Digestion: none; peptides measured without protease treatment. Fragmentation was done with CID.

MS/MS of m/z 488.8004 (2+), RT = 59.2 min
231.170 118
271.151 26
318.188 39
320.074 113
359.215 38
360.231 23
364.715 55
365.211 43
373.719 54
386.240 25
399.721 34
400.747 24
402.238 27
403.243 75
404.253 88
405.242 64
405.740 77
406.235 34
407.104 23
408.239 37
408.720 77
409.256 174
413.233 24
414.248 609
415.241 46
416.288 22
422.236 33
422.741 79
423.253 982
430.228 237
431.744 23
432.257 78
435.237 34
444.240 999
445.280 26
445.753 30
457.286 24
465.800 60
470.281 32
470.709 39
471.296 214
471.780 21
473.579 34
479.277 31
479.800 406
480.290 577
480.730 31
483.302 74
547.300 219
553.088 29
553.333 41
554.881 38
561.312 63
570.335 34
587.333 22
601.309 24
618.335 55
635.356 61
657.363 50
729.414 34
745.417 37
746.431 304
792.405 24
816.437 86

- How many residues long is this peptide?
  Residues: 8.

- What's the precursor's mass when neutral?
  975.586 Da, where the mass equals 2 times (m/z − 1.00728).

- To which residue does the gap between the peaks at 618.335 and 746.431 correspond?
  Subtraction gives 128.096, which matches the residue mass of lysine (K) (128.095).

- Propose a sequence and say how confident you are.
  QRLYGKVL (confidence 0.95)

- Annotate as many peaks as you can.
  231.170 is y2, 364.715 is b6-H2O²⁺, 373.719 is b6²⁺, 414.248 is b7-H2O²⁺, 416.288 is y4, 423.253 is b7²⁺, 479.800 is p-H2O²⁺, 480.290 is p-NH3²⁺, 561.312 is b4, 601.309 is b5-NH3, 618.335 is b5, 746.431 is b6

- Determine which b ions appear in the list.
  b4, b5, b6 and b7.

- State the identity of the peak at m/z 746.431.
  Assignment for m/z 746.431: b6, i.e. the first 6 residues (QRLYGK), charge 1+.